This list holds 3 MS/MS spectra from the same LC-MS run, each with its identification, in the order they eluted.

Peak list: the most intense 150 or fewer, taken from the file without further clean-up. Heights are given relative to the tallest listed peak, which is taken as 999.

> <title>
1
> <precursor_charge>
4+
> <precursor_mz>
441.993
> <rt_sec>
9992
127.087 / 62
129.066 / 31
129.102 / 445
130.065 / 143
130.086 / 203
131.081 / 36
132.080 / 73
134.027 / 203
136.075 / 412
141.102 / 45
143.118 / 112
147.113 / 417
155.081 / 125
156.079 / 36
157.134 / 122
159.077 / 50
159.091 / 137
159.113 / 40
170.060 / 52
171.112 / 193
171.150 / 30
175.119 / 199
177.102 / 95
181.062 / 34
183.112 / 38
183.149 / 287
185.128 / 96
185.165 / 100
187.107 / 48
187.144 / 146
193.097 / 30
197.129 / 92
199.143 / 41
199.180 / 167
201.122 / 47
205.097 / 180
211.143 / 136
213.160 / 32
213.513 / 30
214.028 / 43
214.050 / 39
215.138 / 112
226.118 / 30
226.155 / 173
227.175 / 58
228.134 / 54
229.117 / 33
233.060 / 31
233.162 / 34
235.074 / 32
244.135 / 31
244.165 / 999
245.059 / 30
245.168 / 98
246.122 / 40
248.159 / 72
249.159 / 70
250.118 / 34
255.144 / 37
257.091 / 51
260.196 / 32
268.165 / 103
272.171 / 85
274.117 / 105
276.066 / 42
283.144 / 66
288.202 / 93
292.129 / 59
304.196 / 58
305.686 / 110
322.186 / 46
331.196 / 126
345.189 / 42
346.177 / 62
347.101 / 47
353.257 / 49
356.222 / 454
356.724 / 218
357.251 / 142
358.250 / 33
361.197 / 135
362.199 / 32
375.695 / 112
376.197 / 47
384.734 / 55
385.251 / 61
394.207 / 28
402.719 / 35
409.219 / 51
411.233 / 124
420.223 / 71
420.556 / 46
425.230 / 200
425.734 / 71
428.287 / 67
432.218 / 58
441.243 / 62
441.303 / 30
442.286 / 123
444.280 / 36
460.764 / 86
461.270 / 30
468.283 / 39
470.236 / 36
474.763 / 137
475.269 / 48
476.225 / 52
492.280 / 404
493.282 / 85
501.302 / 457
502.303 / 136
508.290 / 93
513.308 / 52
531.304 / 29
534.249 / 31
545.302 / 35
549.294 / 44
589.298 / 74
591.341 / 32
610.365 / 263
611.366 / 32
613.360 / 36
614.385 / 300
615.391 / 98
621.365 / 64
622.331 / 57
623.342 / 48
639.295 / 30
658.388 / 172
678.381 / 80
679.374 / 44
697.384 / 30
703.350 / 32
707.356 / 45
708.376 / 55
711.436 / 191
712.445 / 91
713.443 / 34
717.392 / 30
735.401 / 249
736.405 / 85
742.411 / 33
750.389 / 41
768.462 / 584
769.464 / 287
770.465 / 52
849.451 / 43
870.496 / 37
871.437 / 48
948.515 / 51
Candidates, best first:
- KIQDHQVVINC(cm)AIPK with an M+1 precursor (98%)
Matched peaks: 129.10 y1-H2O; 130.09 y1-NH3; 147.11 y1; 226.16 y2-H2O; 244.17 y2; 245.17 y2 iso1; 357.25 y3; 375.70 b6^2; 376.20 b6^2 iso1; 425.23 b7^2; 425.73 b7^2 iso1; 428.29 y4; 474.76 b8^2; 475.27 b8^2 iso1; 531.30 b9^2; 589.30 y5; 622.33 b5; 703.35 y6; 750.39 b6; 849.45 b7; 948.52 b8

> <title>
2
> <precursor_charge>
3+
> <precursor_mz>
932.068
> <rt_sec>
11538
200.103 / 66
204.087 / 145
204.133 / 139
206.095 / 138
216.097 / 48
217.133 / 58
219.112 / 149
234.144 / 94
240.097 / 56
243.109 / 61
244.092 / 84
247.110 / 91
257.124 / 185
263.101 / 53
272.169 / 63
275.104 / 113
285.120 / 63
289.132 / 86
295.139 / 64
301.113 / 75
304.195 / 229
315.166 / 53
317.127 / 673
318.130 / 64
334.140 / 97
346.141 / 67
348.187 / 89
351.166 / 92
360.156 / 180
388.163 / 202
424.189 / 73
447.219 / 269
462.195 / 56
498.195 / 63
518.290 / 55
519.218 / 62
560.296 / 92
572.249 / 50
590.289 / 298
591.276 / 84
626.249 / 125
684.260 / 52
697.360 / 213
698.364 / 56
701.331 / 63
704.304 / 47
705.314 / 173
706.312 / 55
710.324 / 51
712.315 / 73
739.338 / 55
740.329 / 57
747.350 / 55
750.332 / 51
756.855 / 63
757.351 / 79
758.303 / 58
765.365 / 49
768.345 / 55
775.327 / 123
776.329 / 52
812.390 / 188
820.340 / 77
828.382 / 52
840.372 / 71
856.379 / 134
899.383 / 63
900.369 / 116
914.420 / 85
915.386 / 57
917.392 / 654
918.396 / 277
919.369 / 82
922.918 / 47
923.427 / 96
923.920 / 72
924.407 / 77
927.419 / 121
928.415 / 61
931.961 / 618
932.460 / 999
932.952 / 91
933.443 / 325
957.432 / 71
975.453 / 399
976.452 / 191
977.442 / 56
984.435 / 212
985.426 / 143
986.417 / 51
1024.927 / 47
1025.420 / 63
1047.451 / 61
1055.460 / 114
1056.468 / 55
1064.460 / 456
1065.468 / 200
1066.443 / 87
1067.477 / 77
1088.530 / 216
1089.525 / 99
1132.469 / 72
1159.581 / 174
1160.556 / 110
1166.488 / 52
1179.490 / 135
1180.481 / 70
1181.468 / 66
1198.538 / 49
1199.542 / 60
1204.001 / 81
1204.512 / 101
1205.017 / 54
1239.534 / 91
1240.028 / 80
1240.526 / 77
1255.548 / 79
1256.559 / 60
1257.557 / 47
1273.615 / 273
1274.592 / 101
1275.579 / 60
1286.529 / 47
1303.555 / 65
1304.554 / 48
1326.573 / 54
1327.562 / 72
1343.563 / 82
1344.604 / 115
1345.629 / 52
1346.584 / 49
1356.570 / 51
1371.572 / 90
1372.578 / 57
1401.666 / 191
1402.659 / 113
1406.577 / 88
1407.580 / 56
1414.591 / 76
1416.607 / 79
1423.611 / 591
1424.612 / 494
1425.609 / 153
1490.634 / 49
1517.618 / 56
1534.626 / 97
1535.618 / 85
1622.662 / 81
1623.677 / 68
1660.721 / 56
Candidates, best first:
- MGQAGSTISN(deam)SHAQPFDFPDDNQNSK (85%)
- MGQAGSTISNSHAQ(deam)PFDFPDDNQNSK (15%)
The peaks do not settle the modification site.
Source protein: Gap junction protein (GJA1, A0A5F4W909)
Protein positions: 333-358
Organism: Callithrix jacchus
Matched peaks (first sequence): 216.10 internal-AGS; 234.14 y2; 257.12 internal-GQA; 289.13 a3; 317.13 b3; 318.13 b3 iso1; 348.19 y3; 360.16 internal-PFD; 388.16 b4; 424.19 internal-SHAQ; 590.29 y5; 684.26 internal-PDDNQN; 705.31 y6; 706.31 y6 iso1; 712.32 y12^2; 820.34 y7; 899.38 y8-H2O; 900.37 y8-NH3; 915.39 y16-NH3^2; 917.39 y8; 918.40 y8 iso1; 1024.93 y18^2; 1025.42 y18^2 iso1; 1064.46 y9; 1065.47 y9 iso1; 1166.49 y21-H2O^2; 1179.49 y10; 1239.53 y23^2; 1240.03 y23^2 iso1; 1240.53 y23^2 iso2; 1303.56 y24^2; 1326.57 y11; 1371.57 b14; 1372.58 b14 iso1; 1406.58 y12-NH3; 1407.58 y12-NH3 iso1; 1423.61 y12; 1424.61 y12 iso1; 1425.61 y12 iso2; 1534.63 y13-NH3; 1535.62 y13-NH3 iso1

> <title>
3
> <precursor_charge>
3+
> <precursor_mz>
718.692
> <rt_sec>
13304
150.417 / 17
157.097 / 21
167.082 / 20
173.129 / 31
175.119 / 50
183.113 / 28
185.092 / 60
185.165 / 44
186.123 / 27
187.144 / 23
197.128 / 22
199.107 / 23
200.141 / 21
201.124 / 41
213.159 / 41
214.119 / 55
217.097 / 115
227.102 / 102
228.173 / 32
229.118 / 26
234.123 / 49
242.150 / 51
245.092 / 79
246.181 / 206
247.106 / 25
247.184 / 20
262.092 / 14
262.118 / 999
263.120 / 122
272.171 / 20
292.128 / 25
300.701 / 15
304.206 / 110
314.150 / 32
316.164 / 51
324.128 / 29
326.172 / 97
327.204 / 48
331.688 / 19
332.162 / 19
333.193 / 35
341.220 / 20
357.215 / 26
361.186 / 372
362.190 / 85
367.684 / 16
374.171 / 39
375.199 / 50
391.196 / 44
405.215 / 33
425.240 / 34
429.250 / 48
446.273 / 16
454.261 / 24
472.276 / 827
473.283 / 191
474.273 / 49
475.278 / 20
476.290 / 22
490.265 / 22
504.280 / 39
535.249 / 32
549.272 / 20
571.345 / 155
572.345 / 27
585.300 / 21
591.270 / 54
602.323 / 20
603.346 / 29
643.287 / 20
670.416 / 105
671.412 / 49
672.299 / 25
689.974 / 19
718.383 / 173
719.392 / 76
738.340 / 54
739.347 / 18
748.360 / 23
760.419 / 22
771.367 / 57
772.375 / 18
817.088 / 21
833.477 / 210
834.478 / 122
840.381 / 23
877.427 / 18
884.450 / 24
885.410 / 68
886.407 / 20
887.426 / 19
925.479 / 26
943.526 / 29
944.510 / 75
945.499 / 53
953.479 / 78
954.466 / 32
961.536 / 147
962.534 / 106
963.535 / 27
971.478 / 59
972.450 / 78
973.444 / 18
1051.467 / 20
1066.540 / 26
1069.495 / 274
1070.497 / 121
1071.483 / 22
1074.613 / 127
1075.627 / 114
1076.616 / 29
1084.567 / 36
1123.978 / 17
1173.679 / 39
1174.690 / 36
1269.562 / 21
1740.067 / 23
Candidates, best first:
- KPVADC(cm)VISIPSFFTDAER with an M+1 precursor (99%)
Matched peaks: 175.12 y1; 375.20 y3; 535.25 y9^2; 591.27 y5; 672.30 b6; 738.34 y6; 739.35 y6 iso1; 771.37 b7; 772.38 b7 iso1; 884.45 b8; 885.41 y7; 886.41 y7 iso1; 953.48 b9-H2O; 954.47 b9-NH3; 971.48 b9; 972.45 y8; 1051.47 y9-H2O; 1066.54 b10-H2O; 1069.50 y9; 1070.50 y9 iso1; 1084.57 b10

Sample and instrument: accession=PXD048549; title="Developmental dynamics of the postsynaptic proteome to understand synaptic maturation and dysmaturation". Species in the dataset: Callithrix jacchus and Mus musculus. The sample: health: normal; time: adult; extract: postsynaptic density fraction. The peptides result from digestion with trypsin. The fragmentation method was HCD, and the measurements were made on Q Exactive HF-X.